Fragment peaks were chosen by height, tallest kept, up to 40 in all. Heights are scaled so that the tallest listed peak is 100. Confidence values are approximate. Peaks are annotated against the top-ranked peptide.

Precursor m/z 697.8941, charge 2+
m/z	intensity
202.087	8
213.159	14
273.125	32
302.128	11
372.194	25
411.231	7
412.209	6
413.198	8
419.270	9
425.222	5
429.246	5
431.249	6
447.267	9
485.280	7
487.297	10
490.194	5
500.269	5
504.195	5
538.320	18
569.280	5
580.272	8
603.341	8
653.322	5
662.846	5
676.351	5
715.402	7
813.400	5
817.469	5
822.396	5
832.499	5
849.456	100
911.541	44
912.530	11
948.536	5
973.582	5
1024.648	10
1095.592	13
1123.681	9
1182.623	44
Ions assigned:
| m/z | ion |
|---|---|
| 653.322 | y5+ |
| 849.456 | y7+ +PV |
| 425.222 | y7++ |
| 948.536 | y8+ +V |
| 1095.592 | y9+ +F |
| 1182.623 | y10+ +S |
| 213.159 | b2+ +VI |
| 447.267 | b4+ +SF |
| 429.246 | b4-H2O+ |
| 419.270 | a4+ |
Proposed sequence: VISFVPVDSLYR (90%)
Mods: none; Monoisotopic mass: 1393.7606 Da; Precursor mass error: +9.4 ppm; Matched intensity: 42%; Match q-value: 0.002; Measured neutral mass: 1393.774 Da

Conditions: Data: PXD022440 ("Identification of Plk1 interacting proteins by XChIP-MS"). The sample was obtained from Xenopus laevis. The study asks which chromatin-bound and nuclear proteins interact with Polo-like kinase 1 during unperturbed DNA replication in Xenopus egg extracts. Sperm nuclei replicated in extract for 15 or 60 minutes were cross-linked, their chromatin was sheared, and it was immunoprecipitated with anti-Plk1 or pre-immune control serum before shotgun proteomics. Conditions of this sample: material: chromatin immunoprecipitate from sperm nuclei replicated in egg extract; extract: formaldehyde cross-linked chromatin immunoprecipitation, in-gel tryptic digest. Enzyme used for proteolysis: trypsin. MS/MS acquired on TripleTOF 4600.